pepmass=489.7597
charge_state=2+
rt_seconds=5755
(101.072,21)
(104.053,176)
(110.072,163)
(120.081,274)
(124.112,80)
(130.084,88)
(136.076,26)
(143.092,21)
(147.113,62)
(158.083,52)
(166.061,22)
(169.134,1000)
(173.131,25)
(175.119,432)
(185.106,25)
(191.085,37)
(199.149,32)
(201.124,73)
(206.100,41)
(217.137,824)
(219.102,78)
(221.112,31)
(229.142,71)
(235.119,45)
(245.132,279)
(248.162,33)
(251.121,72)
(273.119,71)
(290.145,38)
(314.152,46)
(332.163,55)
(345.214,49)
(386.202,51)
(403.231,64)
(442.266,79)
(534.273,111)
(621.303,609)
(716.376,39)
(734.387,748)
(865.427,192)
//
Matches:
* LMISMLDR: 99%
Elemental formula: C41H75N11O12S2 | Monoisotopic mass: 977.5038 Da | Error: +1.1 ppm | Share of listed intensity explained: 61% | Cleavages seen: 7 of 7 | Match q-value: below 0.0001 | Order taken from the database: none
Labelled peaks: 104.053 [imm(M)], 175.119 [y1], 201.124 [IS internal], 217.137 [a2], 245.132 [b2], 273.119 [y2-17], 290.145 [y2], 314.152 [MIS-18 internal], 332.163 [MIS internal], 386.202 [y3-17], 403.231 [y3], 534.273 [y4], 621.303 [y5], 716.376 [y6-18], 734.387 [y6], 865.427 [y7]

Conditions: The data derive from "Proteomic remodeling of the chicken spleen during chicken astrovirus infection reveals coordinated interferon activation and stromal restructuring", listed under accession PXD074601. Taxon: Gallus gallus. Sample conditions: strain: specific-pathogen-free White Leghorn; material: spleen; time: 4 days post-infection. Digested with trypsin. Instrument for these spectra: Q Exactive.